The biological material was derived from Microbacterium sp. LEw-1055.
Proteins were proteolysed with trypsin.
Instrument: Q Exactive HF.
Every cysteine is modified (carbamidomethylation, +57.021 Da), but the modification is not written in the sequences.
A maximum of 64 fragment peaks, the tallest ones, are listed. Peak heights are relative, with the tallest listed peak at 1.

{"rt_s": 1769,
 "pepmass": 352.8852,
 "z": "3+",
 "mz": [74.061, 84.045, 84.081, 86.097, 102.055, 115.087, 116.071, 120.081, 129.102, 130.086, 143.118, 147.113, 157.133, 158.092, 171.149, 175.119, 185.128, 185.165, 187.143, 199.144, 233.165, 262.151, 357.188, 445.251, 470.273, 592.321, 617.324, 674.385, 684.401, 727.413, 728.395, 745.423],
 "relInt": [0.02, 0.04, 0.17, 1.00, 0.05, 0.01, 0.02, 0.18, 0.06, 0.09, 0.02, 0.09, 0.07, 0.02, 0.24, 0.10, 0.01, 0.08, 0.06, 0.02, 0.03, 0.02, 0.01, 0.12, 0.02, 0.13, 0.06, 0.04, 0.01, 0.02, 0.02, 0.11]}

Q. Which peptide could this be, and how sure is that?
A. VVLAERLEK - very high

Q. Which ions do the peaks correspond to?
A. y1^2 at 74.061, immonium E-H2O at 84.045, immonium K-NH3 at 84.081, immonium L/I at 86.097, immonium E at 102.055, y1-H2O at 129.102, y1-NH3 at 130.086, y1 at 147.113, internal LA-CO at 157.133, a2 at 171.149, internal LA at 185.128, b2 at 199.144, internal AER at 357.188, internal LAER at 470.273, y5 at 674.385, y6-H2O at 727.413, y6-NH3 at 728.395, y6 at 745.423

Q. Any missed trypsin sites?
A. Missed cleavage count: 1; located after R6.

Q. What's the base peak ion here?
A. m/z: 86.097 | Ion: immonium L/I | Description: the immonium ion of leucine or isoleucine